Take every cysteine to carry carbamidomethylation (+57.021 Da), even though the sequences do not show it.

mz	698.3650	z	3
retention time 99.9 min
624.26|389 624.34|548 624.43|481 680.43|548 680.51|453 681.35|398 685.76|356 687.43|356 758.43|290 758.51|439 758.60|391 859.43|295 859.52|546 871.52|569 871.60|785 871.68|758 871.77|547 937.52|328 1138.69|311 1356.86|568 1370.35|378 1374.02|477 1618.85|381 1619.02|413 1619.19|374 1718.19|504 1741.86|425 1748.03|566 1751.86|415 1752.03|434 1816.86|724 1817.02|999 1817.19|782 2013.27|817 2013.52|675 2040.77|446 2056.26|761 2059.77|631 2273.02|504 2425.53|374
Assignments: y_5 at 624.34, b_16 2+ at 859.52, y_8 at 937.52, b_13 at 1356.86
Top candidate: LNQIGTLSETVEAITM(+15.99)TQK - 0.60
Precursor neutral mass: 2092.073 Da

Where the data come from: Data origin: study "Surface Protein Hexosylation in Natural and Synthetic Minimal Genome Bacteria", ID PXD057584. Species listed for the study: Mycoplasmoides genitalium G37 and Mycoplasma mycoides subsp. capri str. GM12. The sample: strain: JCVI-Syn3A; material: membrane-enriched cell fraction; genotype: synthetic minimal genome; medium: SP4 medium with 3 mg/mL maltose; time: stationary phase; extract: trypsin/Lys-C digest, C18 cleanup. The enzyme used for digestion was trypsin. The instrument used was LTQ Orbitrap Velos Pro. Low-resolution MS/MS; allow 0.5 m/z on fragment masses.